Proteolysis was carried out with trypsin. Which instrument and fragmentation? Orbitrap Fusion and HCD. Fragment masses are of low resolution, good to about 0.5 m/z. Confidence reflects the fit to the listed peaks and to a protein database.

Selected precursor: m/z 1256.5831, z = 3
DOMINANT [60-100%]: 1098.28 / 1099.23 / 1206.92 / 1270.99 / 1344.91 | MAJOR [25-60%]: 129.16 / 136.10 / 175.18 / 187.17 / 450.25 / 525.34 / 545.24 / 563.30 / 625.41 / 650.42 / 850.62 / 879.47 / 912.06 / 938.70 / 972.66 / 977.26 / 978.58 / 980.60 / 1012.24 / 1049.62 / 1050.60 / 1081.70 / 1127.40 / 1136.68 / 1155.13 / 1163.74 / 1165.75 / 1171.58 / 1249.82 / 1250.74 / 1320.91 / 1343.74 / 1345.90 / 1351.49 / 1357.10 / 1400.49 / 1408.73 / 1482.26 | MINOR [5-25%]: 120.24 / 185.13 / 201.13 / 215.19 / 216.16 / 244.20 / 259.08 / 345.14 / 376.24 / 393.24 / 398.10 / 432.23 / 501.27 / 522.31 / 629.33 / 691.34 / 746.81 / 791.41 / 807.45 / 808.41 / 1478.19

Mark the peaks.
[(175.18, "y1 +R"), (393.24, "y3 +FA"), (522.31, "y4 +E"), (650.42, "y5 +K"), (850.62, "y7 +SL"), (978.58, "y8 +Q"), (1049.62, "y9 +A"), (525.34, "y9++"), (1249.82, "y11 +SI"), (625.41, "y11++"), (746.81, "y13++ +EI"), (912.06, "y16++ +TDD"), (1012.24, "y18++ +AE"), (1098.28, "y20++ +GD"), (1270.99, "y23++ +ECI"), (450.25, "b4"), (563.30, "b5 +L"), (691.34, "b6 +Q"), (376.24, "y3-NH3"), (345.14, "b3-H2O"), (432.23, "b4-H2O"), (545.24, "b5-H2O"), (1081.70, "b19++ or b9"), (120.24, "immonium F"), (1050.60, "y9 isotope"), (1250.74, "y11 isotope")]

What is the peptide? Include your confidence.
FSQSLQDFQFECIGDAETDDEISIAQSLKEFAR
Assignment confidence: 99%

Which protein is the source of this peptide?
Rho GTPase-activating protein 42 (Arhgap42, B2RQE8), residues 60 to 92.